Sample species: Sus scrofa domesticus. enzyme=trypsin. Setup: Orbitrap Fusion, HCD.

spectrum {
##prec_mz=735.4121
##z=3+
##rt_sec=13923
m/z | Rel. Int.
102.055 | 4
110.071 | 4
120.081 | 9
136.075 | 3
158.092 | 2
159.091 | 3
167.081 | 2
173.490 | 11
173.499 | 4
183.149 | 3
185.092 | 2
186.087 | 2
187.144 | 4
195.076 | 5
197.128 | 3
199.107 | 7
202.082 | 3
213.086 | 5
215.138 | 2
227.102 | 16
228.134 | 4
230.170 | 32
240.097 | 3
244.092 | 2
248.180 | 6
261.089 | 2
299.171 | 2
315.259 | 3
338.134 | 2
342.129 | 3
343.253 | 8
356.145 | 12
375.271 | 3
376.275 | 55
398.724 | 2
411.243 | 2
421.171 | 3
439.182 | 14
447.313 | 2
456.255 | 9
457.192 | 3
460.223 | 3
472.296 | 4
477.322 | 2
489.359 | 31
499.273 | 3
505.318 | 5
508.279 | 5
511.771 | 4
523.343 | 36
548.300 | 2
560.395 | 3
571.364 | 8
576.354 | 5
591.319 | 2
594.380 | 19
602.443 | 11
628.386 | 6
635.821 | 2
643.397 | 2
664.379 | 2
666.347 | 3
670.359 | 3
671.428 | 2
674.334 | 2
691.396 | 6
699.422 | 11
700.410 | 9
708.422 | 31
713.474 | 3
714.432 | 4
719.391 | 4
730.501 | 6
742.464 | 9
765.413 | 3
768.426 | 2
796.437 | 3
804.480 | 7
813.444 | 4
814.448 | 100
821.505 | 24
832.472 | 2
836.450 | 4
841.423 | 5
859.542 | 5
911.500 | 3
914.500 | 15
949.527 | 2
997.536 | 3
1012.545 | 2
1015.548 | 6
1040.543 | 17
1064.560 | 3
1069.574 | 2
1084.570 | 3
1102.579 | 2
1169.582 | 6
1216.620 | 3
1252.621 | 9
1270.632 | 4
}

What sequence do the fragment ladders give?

The precursor has m/z 735.4121 and charge 3+, which gives a neutral mass of 2203.214 Da.

y series, read from the C-terminus, beginning at water plus a proton (19.018):
y1 376.275: +357.257 = K(+229.16)
y2 523.343: +147.068 = F
y3 594.380: +71.037 = A
y4 708.422: +114.042 = N
y5 821.505: +113.083 = L/I
Going from the last y ion to the whole peptide (MH+): 1382.72 = a stretch that the mass alone does not identify

b series, reading in from the N-terminus, initial value a proton (1.007):
b1 343.253: +342.246 = L/I with the terminal +229.16
b(n) 571.364: +228.111 = a gap consistent with D + L/I, or E + V, or M + P
b(n) 628.386: +57.022 = G
b(n) 699.422: +71.036 = A
b(n) 814.448: +115.026 = D
b(n) 911.500: +97.052 = P
b(n) 1040.543: +129.043 = E
b(n) 1169.582: +129.039 = E
b(n) 1270.632: +101.050 = T

Given the precursor mass, the b ion at 1270.632 and the y ion at 821.505 break bonds that are 113.09 apart: L/I

These steps get as far as [TMT6plex]-L(228.111 Da)GADPEETLLNAFK[TMT6plex], leaving the gaps open. Any L could be I.

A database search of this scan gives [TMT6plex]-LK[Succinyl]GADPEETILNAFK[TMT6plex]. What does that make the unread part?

228.111 = K[Succinyl] (calculated 228.111)
Total: 2203.214 Da calculated, 2203.214 Da from the precursor.

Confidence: fairly high
Fragment annotation: 376.275 [y1 +K[TMT6plex]], 523.343 [y2 +F], 594.380 [y3 +A], 708.422 [y4 +N], 821.505 [y5 +L], 343.253 [b1 +[TMT6plex]-L], 571.364 [b2 +K[Succinyl]], 628.386 [b3 +G], 699.422 [b4 +A], 814.448 [b5 +D], 911.500 [b6 +P], 456.255 [b6^2+], 1040.543 [b7 +E], 1169.582 [b8 +E], 1270.632 [b9 +T], 635.821 [b9^2+], 691.396 [y4-NH3], 804.480 [y5-NH3], 796.437 [b5-H2O], 398.724 [b5-H2O^2+], 511.771 [b7-H2O^2+], 1252.621 [b9-H2O], 315.259 [a1], 671.428 [a4], 1012.545 [a7], 158.092 [int(NA-CO)], 185.092 [int(DP-CO)], 186.087 [int(NA)], 187.144 [int(TI-CO)], 197.128 [int(TI-H2O)], 199.107 [int(PE-CO)], 213.086 [int(DP)], 215.138 [int(TI)], 227.102 [int(PE)], 228.134 [int(LN)], 244.092 [int(GAD)], 299.171 [int(LNA)], 338.134 [int(PEE-H2O)], 342.129 [int(DPE)], 356.145 [int(PEE)], 457.192 [int(PEET)], 102.055 [imm(E)], 120.081 [imm(F)], 230.170 [tag ion]